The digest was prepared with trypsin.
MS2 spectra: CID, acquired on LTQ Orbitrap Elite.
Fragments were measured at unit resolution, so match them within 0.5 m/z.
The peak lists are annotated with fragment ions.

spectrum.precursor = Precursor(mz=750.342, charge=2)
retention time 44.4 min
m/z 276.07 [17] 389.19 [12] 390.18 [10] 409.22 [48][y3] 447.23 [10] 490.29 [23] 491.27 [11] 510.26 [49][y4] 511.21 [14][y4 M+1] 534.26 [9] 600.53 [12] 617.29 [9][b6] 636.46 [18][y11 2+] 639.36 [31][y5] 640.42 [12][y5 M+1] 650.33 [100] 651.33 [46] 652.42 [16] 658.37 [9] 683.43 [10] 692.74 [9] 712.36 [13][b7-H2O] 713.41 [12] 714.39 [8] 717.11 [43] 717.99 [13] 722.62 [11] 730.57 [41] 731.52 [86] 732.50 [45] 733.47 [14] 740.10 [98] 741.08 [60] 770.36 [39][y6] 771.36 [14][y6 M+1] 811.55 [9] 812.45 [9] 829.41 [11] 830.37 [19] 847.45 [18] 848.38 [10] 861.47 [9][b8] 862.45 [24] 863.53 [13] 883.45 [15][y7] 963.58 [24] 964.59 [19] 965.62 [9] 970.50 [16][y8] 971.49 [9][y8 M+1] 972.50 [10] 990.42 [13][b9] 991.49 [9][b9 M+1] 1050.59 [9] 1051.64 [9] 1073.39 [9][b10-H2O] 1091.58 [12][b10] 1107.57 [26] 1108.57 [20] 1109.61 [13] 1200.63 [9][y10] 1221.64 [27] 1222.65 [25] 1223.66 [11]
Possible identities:
#1 DLADDSLMETPHR [99%]
Chemical formula: C61H98N18O24S
Matched intensity: 25%
Cleavages seen: 8 of 12
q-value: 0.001
Termini: one end was not made by the enzyme
Residues the ladder does not order: D1-L2, P11-R13